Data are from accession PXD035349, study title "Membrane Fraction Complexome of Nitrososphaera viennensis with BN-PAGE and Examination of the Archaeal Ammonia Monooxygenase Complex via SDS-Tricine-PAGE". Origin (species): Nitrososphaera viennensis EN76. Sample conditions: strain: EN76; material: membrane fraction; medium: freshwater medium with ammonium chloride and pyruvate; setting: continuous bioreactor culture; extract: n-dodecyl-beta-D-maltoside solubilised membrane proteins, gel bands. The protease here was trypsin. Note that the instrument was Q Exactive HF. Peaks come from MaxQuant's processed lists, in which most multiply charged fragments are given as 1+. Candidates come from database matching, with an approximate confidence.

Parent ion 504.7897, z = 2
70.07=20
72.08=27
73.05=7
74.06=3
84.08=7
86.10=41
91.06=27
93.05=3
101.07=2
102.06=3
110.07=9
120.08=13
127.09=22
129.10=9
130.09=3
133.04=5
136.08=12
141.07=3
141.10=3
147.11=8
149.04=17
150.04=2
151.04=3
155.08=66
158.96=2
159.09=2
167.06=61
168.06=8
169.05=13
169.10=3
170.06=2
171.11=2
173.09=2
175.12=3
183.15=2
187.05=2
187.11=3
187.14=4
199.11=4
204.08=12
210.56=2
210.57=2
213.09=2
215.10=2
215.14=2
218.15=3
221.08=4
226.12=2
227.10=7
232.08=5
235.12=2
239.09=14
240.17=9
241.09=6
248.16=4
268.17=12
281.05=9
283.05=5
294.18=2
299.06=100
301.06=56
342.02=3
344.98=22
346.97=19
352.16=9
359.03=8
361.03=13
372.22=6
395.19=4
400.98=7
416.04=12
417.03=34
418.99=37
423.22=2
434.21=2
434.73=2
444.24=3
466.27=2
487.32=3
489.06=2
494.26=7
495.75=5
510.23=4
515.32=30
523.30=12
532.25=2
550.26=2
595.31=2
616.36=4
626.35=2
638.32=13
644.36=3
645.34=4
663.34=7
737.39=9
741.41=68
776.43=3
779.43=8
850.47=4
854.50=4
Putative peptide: GPLPEPAVTK
Posterior probability: 0.99
Calculated mass: 1007.5651 Da; Backbone bonds with an ion: 6 of 9; Precursor neutral mass: 1007.565 Da
Annotated peaks: y1 (147.11); y2 (248.16); y5 (515.32); y6 (644.36); y7 (741.41); y8 (854.50); b2 (155.08); b3 (268.17); b5 (494.26); y1-18 (129.10); y1-17 (130.09); y6-18 (626.35); a2 (127.09); a3 (240.17); a5 (466.27); internal PEPA (395.19); internal PEPAVT (595.31); immonium P (70.07); immonium V (72.08); immonium T (74.06); immonium K-17 (84.08); immonium L/I (86.10); immonium E (102.06)